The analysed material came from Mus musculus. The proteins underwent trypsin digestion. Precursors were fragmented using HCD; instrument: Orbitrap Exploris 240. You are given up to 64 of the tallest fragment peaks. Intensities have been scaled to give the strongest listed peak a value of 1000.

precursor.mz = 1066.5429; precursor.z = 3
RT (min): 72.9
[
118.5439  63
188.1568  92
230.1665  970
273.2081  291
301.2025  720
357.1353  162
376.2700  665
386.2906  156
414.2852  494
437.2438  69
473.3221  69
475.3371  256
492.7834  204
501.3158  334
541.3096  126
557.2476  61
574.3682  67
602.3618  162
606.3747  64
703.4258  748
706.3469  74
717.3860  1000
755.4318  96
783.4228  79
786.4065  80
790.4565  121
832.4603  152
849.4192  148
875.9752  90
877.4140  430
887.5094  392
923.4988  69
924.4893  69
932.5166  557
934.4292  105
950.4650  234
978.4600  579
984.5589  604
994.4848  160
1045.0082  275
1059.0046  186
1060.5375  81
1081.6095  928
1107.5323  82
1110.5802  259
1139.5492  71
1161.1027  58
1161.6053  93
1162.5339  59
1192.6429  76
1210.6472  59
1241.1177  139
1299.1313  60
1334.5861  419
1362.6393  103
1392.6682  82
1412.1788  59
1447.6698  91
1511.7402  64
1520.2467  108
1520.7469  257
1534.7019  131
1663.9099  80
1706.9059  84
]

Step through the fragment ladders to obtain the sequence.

Given a precursor m/z of 1066.5429 and a charge of 3+, the neutral mass equals 3196.607 Da.

From a start of water plus a proton (19.018), the y ions read from the C-terminal end:
y1 376.2700: +357.2522 = K(+229.16)
y2 475.3371: +99.0671 = V
y3 606.3747: +131.0376 = M
y4 703.4258: +97.0511 = P
y5 790.4565: +87.0307 = S
y6 887.5094: +97.0529 = P
y7 984.5589: +97.0495 = P
y8 1081.6095: +97.0506 = P
y9 1210.6472: +129.0377 = E
y? 1663.9099: +453.2627 = a stretch of undetermined residues
Mass difference, last y ion to MH+: 1533.70 = a stretch of undetermined residues

We read the b series from the N-terminus, starting from a proton (1.007):
b1 301.2025: +300.1952 = A with the terminal +229.16
b2 414.2852: +113.0827 = L/I
b3 501.3158: +87.0306 = S
b4 602.3618: +101.0460 = T
b5 717.3860: +115.0242 = D
b6 877.4140: +160.0280 = C(+57.02)
b7 978.4600: +101.0460 = T
b9 1162.5339: +184.0739 = maybe P + S; order not shown
b11 1334.5861: +172.0522 = maybe D + G; order not shown
b12 1447.6698: +113.0837 = L/I
b13 1534.7019: +87.0321 = S

From these steps alone: [+229.1629]-ALSTDC[+57.0215]T[184.0739 Da][172.0522 Da]LS[453.2627 Da]EPPPSPMVK[+229.1629]. Each L may be isoleucine.

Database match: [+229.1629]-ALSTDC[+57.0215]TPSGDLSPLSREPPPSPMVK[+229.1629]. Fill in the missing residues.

184.0739: PS, 184.085 by calculation
172.0522: GD, 172.048 by calculation
453.2627: PLSR, 453.270 by calculation
Peptide mass: 3196.651 Da (calculated).

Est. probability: 99%
Peak annotations:
230.1665	whole tag
273.2081	a1
301.2025	b1
357.1353	internal PSGD
376.2700	y1
386.2906	a2
414.2852	b2
473.3221	a3
475.3371	y2
492.7834	y7²⁺
501.3158	b3
541.3096	y8²⁺
557.2476	internal PSGDLS
574.3682	a4
602.3618	b4
606.3747	y3
703.4258	y4
717.3860	b5
790.4565	y5
832.4603	y13²⁺
849.4192	a6
875.9752	y14²⁺
877.4140	b6
887.5094	y6
932.5166	y15²⁺
950.4650	a7
978.4600	b7
984.5589	y7
994.4848	b17²⁺
1059.0046	b18²⁺
1060.5375	precursor-H2O³⁺
1081.6095	y8
1107.5323	b19²⁺
1110.5802	y19²⁺
1161.1027	y20²⁺
1161.6053	y20²⁺ iso1
1162.5339	b9
1192.6429	y9-H2O
1210.6472	y9
1241.1177	y21²⁺
1334.5861	b11
1392.6682	y24²⁺
1447.6698	b12
1534.7019	b13
1663.9099	y13